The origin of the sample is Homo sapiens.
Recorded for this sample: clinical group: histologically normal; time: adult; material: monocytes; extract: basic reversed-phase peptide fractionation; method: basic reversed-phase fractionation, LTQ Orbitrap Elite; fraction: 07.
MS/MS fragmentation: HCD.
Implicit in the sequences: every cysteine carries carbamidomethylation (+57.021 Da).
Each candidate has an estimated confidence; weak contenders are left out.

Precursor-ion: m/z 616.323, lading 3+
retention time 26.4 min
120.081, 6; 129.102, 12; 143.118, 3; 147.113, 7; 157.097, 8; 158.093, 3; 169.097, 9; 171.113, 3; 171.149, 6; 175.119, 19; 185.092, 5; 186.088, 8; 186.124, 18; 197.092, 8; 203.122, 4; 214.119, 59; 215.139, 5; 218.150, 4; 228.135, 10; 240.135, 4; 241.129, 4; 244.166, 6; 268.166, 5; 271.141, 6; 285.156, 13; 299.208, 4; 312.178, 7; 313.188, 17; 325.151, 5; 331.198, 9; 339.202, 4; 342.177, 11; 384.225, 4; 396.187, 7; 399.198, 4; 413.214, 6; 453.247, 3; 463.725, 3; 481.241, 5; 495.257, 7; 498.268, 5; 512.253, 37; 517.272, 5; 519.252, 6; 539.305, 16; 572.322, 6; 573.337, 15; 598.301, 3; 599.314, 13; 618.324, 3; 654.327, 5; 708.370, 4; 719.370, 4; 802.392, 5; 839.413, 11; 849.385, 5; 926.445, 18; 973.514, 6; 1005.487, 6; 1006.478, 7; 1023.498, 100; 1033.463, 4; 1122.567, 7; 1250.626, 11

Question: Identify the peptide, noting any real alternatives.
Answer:
1. VNVANVGAVPSGQDNIHR, confident

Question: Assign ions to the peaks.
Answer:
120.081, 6 unassigned; 129.102, 12 VG-CO internal; 143.118, 3 VA-CO internal; 147.113, 7 unassigned; 157.097, 8 VG internal; 158.093, 3 y1-NH3; 169.097, 9 unassigned; 171.113, 3 VA internal; 171.149, 6 unassigned; 175.119, 19 y1; 185.092, 5 PS internal; 186.088, 8 AN internal; 186.124, 18 a2; 197.092, 8 b2-NH3; 203.122, 4 unassigned; 214.119, 59 b2; 215.139, 5 unassigned; 218.150, 4 unassigned; 228.135, 10 NI internal; 240.135, 4 unassigned; 241.129, 4 unassigned; 244.166, 6 unassigned; 268.166, 5 AVP internal; 271.141, 6 NVG internal; 285.156, 13 NVA internal; 299.208, 4 unassigned; 312.178, 7 y2; 313.188, 17 b3; 325.151, 5 unassigned; 331.198, 9 unassigned; 339.202, 4 unassigned; 342.177, 11 ANVG internal; 384.225, 4 b4; 396.187, 7 unassigned; 399.198, 4 NVAN internal; 413.214, 6 unassigned; 453.247, 3 unassigned; 463.725, 3 y8++; 481.241, 5 b5-NH3; 495.257, 7 unassigned; 498.268, 5 b5; 512.253, 37 y9++; 517.272, 5 unassigned; 519.252, 6 unassigned; 539.305, 16 y4; 572.322, 6 unassigned; 573.337, 15 unassigned; 598.301, 3 unassigned; 599.314, 13 unassigned; 618.324, 3 unassigned; 654.327, 5 y5; 708.370, 4 b8-NH3; 719.370, 4 unassigned; 802.392, 5 unassigned; 839.413, 11 y7; 849.385, 5 unassigned; 926.445, 18 y8; 973.514, 6 unassigned; 1005.487, 6 y9-H2O; 1006.478, 7 y9-NH3; 1023.498, 100 y9; 1033.463, 4 unassigned; 1122.567, 7 y10; 1250.626, 11 y12

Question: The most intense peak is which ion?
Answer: For m/z 1023.498, the assignment is y9: the last 9 residues (PSGQDNIHR), charge 1+.

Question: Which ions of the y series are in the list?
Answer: y1, y2, y4, y5, y7, y8, y9, y10 and y12.

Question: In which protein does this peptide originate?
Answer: AP-3 complex subunit beta-1 (AP3B1, O00203), residues 1027 to 1044.

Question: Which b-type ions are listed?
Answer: b2, b3, b4 and b5.